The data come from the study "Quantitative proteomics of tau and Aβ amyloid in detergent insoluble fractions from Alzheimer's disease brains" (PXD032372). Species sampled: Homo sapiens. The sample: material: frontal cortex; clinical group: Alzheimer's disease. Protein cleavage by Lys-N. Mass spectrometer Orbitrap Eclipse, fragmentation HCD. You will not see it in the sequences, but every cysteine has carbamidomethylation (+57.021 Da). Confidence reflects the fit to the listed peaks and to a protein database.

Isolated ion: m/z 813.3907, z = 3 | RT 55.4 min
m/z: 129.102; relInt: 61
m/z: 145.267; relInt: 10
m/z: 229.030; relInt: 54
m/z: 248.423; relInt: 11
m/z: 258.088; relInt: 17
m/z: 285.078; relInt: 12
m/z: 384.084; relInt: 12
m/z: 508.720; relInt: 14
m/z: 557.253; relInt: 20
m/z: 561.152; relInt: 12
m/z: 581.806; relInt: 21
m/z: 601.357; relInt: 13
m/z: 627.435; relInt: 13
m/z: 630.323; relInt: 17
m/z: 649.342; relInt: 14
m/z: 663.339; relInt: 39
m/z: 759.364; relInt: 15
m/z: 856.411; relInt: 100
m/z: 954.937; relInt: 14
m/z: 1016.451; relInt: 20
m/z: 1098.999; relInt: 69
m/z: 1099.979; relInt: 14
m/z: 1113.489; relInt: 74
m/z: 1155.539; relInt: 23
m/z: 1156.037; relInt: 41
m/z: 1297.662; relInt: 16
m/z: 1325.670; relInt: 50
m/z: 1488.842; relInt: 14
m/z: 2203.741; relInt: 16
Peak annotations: y5 at 630.32 | y6 +E at 759.36 | y7 +P at 856.41 | y8 +C at 1016.45 | y8++ at 508.72 | y9 +P at 1113.49 | y9++ at 557.25 | y18++ at 1099.00 | y19++ +I at 1155.54 | b10++ at 581.81 | b11 +Y at 1325.67 | b11++ at 663.34 | y19++ isotope at 1156.04
Possible identities:
1. KICEGFRASLYPCPETPQER, fairly confident
Mods: only the fixed ones | Chemical formula: C105H164N30O33S2 | Monoisotopic mass: 2437.1519 Da | Share of listed intensity explained: 63% | Bonds covered: 8 of 19 | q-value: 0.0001 | Protein: V-type proton ATPase 116 kDa subunit a 1 (ATP6V0A1, Q93050) | Organism: Homo sapiens | Residues whose order the peaks leave open: C3-L10, T16-R20